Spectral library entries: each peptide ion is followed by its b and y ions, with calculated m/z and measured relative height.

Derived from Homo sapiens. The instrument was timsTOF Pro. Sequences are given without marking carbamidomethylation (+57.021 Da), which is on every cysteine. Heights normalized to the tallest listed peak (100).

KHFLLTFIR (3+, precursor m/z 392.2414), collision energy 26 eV
(435.271, 100) <y(3)>
(288.203, 96) <y(2)>
(536.319, 95) <y(4)>
(413.230, 68) <b(3)>
(649.403, 48) <y(5)>
(266.161, 48) <b(2)>
(526.314, 39) <b(4)>
(325.205, 31) <y(5)(2+)>
(639.398, 14) <b(5)>
(740.445, 12) <b(6)>
(909.556, 6) <y(7)>

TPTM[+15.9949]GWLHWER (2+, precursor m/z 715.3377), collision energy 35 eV
(300.155, 100) <b(3)>
(803.376, 75) <b(7)>
(740.384, 60) <y(5)>
(926.463, 52) <y(6)>
(490.241, 39) <y(3)>
(1130.520, 37) <y(8)>
(940.435, 35) <b(8)>
(983.485, 28) <y(7)>
(1231.568, 24) <y(9)>
(627.300, 10) <y(4)>

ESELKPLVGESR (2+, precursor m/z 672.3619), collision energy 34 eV
(757.420, 100) <y(7)>
(262.151, 38) <y(2)>
(660.367, 37) <y(6)>
(346.124, 35) <b(3)>
(547.283, 34) <y(5)>
(448.215, 30) <y(4)>
(896.509, 21) <b(8)>
(684.356, 19) <b(6)>
(459.209, 15) <b(4)>
(1127.642, 15) <y(10)>
(885.515, 12) <y(8)>
(1082.573, 11) <b(10)>
(587.304, 11) <b(5)>

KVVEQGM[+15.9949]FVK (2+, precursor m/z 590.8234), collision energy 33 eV
(540.285, 100) <y(4)>
(641.362, 86) <b(6)>
(788.397, 70) <b(7)>
(935.466, 49) <b(8)>
(725.365, 44) <y(6)>
(854.408, 37) <y(7)>
(1034.534, 29) <b(9)>
(597.307, 26) <y(5)>
(953.476, 22) <y(8)>
(456.282, 21) <b(4)>
(1052.545, 21) <y(9)>

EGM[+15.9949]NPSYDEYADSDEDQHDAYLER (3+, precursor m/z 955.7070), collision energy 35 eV
(1035.912, 100) <y(17)(2+)>
(739.313, 90) <y(12)(2+)>
(573.762, 76) <y(9)(2+)>
(1160.959, 74) <y(19)(2+)>
(796.827, 65) <y(13)(2+)>
(545.202, 64) <b(5)>
(1117.443, 55) <y(18)(2+)>
(638.284, 54) <y(10)(2+)>
(448.150, 48) <b(4)>
(766.373, 45) <y(6)>
(1266.507, 43) <y(21)(2+)>
(1209.486, 34) <y(20)(2+)>
(632.234, 33) <b(6)>
(334.107, 27) <b(3)>
(651.346, 22) <y(5)>

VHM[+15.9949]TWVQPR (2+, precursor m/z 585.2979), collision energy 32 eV
(237.135, 100) <b(2)>
(272.172, 51) <y(2)>
(786.426, 45) <y(6)>
(400.230, 43) <y(3)>
(499.299, 39) <y(4)>
(384.170, 32) <b(3)>
(685.378, 22) <y(5)>
(671.297, 15) <b(5)>
(933.461, 8) <y(7)>

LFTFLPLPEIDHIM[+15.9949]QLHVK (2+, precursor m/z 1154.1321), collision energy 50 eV
(362.207, 100) <b(3)>
(771.418, 80) <y(6)>
(383.240, 78) <y(3)>
(1021.561, 61) <y(8)>
(622.360, 60) <b(5)>
(509.276, 50) <b(4)>
(624.383, 47) <y(5)>
(261.160, 45) <b(2)>
(496.324, 37) <y(4)>
(1475.767, 33) <y(12)>
(1685.904, 23) <y(14)>
(832.497, 21) <b(7)>
(1058.592, 14) <b(9)>
(719.413, 10) <b(6)>

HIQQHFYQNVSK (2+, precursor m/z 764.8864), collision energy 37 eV
(251.150, 100) <b(2)>
(379.209, 86) <b(3)>
(447.256, 84) <y(4)>
(507.267, 84) <b(4)>
(644.326, 68) <b(5)>
(738.378, 67) <y(6)>
(333.213, 66) <y(3)>
(954.458, 61) <b(7)>
(885.446, 57) <y(7)>
(234.145, 52) <y(2)>
(1150.564, 47) <y(9)>
(791.395, 39) <b(6)>
(1022.505, 39) <y(8)>
(1295.628, 34) <b(10)>
(575.315, 30) <y(5)>
(1082.517, 11) <b(8)>
(1278.623, 11) <y(10)>

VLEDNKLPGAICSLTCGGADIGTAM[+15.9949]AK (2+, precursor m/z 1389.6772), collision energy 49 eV
(812.451, 100) <b(7)>
(909.504, 87) <b(8)>
(1381.645, 79) <y(14)>
(594.292, 74) <y(6)>
(365.185, 72) <y(3)>
(699.367, 66) <b(6)>
(571.272, 44) <b(5)>
(707.376, 18) <y(7)>
(537.270, 16) <y(5)>

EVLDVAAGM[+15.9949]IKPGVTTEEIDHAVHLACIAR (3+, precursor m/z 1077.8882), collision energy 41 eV
(457.229, 100) <b(4)>
(519.271, 60) <y(4)>
(752.888, 58) <y(13)(2+)>
(755.393, 58) <b(8)>
(1045.028, 52) <y(19)(2+)>
(840.451, 51) <y(7)>
(556.298, 49) <b(5)>
(1111.554, 49) <b(21)(2+)>
(627.335, 48) <b(6)>
(1338.683, 47) <y(25)(2+)>
(420.729, 44) <y(7)(2+)>
(1109.076, 41) <y(20)(2+)>
(703.392, 32) <y(6)>
(574.311, 31) <y(10)(2+)>
(1267.646, 24) <y(23)(2+)>
(939.519, 11) <y(8)>
(1010.556, 11) <y(9)>

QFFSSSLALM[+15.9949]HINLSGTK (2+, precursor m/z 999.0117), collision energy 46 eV
(597.267, 100) <b(5)>
(619.341, 94) <y(6)>
(423.203, 70) <b(3)>
(732.425, 68) <y(7)>
(1200.641, 56) <y(11)>
(869.484, 52) <y(8)>
(868.420, 50) <b(8)>
(1129.603, 50) <y(10)>
(392.214, 14) <y(4)>

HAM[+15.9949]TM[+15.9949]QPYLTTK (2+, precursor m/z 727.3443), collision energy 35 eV
(732.280, 100) <b(6)>
(349.208, 94) <y(3)>
(248.160, 65) <y(2)>
(356.139, 54) <b(3)>
(462.292, 47) <y(4)>
(850.467, 43) <y(7)>
(992.396, 39) <b(8)>
(457.186, 36) <b(4)>
(722.408, 32) <y(6)>
(604.222, 26) <b(5)>
(1245.585, 22) <y(10)>
(1098.550, 21) <y(9)>
(1316.622, 21) <y(11)>
(1105.480, 13) <b(9)>